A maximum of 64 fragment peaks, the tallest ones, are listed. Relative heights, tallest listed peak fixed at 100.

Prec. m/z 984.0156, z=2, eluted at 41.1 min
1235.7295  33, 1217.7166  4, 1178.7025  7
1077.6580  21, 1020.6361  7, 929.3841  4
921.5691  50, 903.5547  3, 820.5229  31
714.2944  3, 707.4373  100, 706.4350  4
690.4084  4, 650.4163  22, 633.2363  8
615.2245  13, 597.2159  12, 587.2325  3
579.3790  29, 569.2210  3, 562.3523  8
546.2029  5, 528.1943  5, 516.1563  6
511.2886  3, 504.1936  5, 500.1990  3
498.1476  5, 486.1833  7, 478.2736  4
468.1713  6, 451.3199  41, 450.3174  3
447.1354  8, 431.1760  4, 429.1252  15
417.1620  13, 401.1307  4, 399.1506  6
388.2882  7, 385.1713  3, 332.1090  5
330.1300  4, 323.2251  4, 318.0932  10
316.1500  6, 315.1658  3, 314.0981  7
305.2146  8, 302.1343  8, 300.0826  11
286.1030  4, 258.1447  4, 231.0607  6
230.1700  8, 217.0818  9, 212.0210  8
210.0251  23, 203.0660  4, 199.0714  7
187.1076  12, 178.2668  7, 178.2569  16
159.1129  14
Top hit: SVDDSEVGTGVTIGAQK(tmtpro)
Estimated probability: 0.99
Formula: C76[13C]7H140N20[15N]2O32 | Monoisotopic mass: 1966.0180 Da | Bonds covered: 15 of 16 | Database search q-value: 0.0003 | Protein's organism: Mus musculus | Neutral mass: 1966.017 Da | Residues the ladder does not order: S1-V2
Matched peaks:
  451.3199 y_1
  579.3790 y_2
  650.4163 y_3
  707.4373 y_4
  820.5229 y_5
  921.5691 y_6
  1020.6361 y_7
  1077.6580 y_8
  1178.7025 y_9
  1235.7295 y_10
  187.1076 b_2
  302.1343 b_3
  417.1620 b_4
  504.1936 b_5
  633.2363 b_6
  562.3523 y_2-NH3
  690.4084 y_4-NH3
  903.5547 y_6-H2O
  1217.7166 y_10-H2O
  399.1506 b_4-H2O
  486.1833 b_5-H2O
  615.2245 b_6-H2O
  714.2944 b_7-H2O
  929.3841 b_10-H2O
  159.1129 a_2
  199.0714 internal SE-H2O
  203.0660 internal DS
  217.0818 internal SE
  231.0607 internal DD
  258.1447 internal VGT
  300.0826 internal DDS-H2O
  314.0981 internal DSE-H2O
  315.1658 internal VGTG
  316.1500 internal SEV
  318.0932 internal DDS
  330.1300 internal VDD
  332.1090 internal DSE
  431.1760 internal DSEV
  447.1354 internal DDSE
  305.2146 intact tag

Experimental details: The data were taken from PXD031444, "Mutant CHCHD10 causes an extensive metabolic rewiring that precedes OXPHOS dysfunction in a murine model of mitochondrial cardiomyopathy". The sample material stems from Mus musculus. Conditions of this sample: material: heart. enzyme=trypsin. Instrument: Orbitrap Fusion Lumos; fragmentation: HCD.